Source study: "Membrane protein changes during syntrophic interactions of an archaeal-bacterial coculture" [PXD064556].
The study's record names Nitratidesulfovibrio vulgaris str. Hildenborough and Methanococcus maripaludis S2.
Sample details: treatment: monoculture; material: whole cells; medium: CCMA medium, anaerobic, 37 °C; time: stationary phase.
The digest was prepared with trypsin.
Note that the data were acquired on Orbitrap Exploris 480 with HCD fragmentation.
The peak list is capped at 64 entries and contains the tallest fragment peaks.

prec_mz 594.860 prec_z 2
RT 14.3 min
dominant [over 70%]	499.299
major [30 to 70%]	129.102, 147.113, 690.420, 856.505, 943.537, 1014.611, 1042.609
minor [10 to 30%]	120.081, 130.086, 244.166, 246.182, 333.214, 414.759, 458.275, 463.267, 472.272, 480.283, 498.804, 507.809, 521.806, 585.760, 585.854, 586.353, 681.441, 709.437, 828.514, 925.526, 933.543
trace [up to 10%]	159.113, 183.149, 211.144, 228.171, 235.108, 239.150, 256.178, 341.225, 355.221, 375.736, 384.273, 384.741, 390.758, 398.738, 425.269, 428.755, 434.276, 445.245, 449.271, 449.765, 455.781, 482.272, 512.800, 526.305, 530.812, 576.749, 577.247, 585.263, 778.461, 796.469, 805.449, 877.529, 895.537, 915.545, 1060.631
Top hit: VRKDPIFSVK (99%)
Modified residues: none
Molecular formula: C55H93N15O14
Theoretical neutral mass: 1187.7026 Da
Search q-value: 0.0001
Protein: Aspartate-semialdehyde dehydrogenase (asd, Q6LXG0)
Location: 311-320
Taxon: Methanococcus maripaludis
Precursor neutral mass: 1187.705 Da
Residues the ladder does not order: V1-R2, P5-I6
Peaks accounted for: immonium F = 120.081, y_1-H2O = 129.102, y_1-NH3 = 130.086, y_1 = 147.113, internal PI-CO = 183.149, internal PI = 211.144, y_2-H2O = 228.171, internal FS = 235.108, b_2-NH3 = 239.150, y_2 = 246.182, b_2 = 256.178, y_3 = 333.214, b_6++ = 355.221, b_3 = 384.273, b_7++ = 428.755, internal PIFS = 445.245, b_8-H2O++ = 463.267, b_8++ = 472.272, y_4 = 480.283, b_4-NH3 = 482.272, b_4 = 499.299, b_9-H2O++ = 512.800, b_9++ = 521.806, prec-H2O++ = 585.854, prec-H2O++ 13C = 586.353, a_6 = 681.441, y_6 = 690.420, b_6 = 709.437, y_7 = 805.449, a_7 = 828.514, b_7 = 856.505, a_8 = 915.545, b_8-H2O = 925.526, y_8 = 933.543, b_8 = 943.537, a_9 = 1014.611, b_9 = 1042.609